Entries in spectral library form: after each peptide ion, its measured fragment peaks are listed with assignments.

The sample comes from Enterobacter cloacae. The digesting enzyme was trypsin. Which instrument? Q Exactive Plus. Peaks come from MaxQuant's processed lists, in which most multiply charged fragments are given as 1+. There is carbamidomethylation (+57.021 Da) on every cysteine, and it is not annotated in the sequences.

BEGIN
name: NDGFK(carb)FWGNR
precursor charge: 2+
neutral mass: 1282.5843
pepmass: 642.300
mz,RA,assignment
110.072,32,
120.081,225,imm. F
127.087,121,
129.103,154,
136.076,52,
159.091,27,imm. W
175.119,129,y1
177.102,36,
184.072,72,
185.056,44,
187.144,58,
197.129,35,
199.181,144,
201.123,24,
202.083,115,a2
213.051,54,b2-NH3
215.139,42,
227.176,170,
230.077,448,b2
270.072,49,b3-NH3
274.156,22,
287.099,278,b3
289.162,42,y2
302.115,40,
314.150,23,
329.157,33,y3-NH3
346.184,402,y3
371.135,35,
388.162,58,
389.145,50,
406.173,69,a4
417.144,27,b4-NH3
434.167,61,b4
515.237,51,y4-NH3
532.264,592,y4
571.213,27,
662.305,50,y5-NH3
679.332,999,y5
717.384,47,
719.399,36,
743.476,66,
807.428,228,
807.435,38,
833.406,285,y6-NH3
846.425,42,
850.432,224,y6
927.435,29,
943.474,328,
954.496,63,
980.476,74,y7-NH3
997.501,66,y7
1011.519,203,
1037.496,192,y8-NH3
1054.523,157,y8
1056.550,40,
1107.658,25,
1126.548,54,
1152.522,29,y9-NH3
1162.504,54,
1223.567,118,
1240.587,177,
1265.739,30,
1579.789,24,
1597.813,80,
END
Certainty: fairly high